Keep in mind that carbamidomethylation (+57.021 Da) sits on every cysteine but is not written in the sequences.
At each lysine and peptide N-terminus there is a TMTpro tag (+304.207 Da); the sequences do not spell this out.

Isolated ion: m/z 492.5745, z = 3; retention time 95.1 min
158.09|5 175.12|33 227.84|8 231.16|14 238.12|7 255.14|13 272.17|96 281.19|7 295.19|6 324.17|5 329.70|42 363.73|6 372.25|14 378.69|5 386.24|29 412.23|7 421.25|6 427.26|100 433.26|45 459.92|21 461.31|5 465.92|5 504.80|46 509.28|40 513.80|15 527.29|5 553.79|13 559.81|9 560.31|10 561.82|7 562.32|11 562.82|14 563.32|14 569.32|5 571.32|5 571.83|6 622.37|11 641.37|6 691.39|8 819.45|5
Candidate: RQS[Phospho]LPAS[Phospho]PR (prob. 99%)
Molecular formula: C50[13C]7H101N17[15N]2O22P2 | Calculated monoisotopic mass: 1474.7019 Da | Precursor error: -0.2 ppm | Protein: MAP7 domain-containing protein 1 (MAP7D1, Q3KQU3) | Position in protein: 440-448 | Precursor neutral mass: 1474.702 Da | Order taken from the database: L4-S7
Ions assigned: 272.17 is y2, 329.70 is b3-H3PO4++, 509.28 is y5-H3PO4, 175.12 is y1, 386.24 is b4-H3PO4++, 459.92 is p-H3PO4+++, 231.16 is b1++, 255.14 is y2-NH3, 553.79 is b7-H3PO4++, 622.37 is y6-H3PO4, 412.23 is y4-H3PO4, 295.19 is b2++, 461.31 is b1, 378.69 is b3++, 158.09 is y1-NH3

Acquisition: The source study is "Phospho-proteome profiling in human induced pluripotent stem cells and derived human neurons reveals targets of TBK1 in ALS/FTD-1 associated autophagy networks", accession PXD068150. Organism: Homo sapiens. The sample: method: TMTpro 18-plex, Orbitrap HCD MS2. Enzyme used for proteolysis: trypsin. Fragmentation: HCD.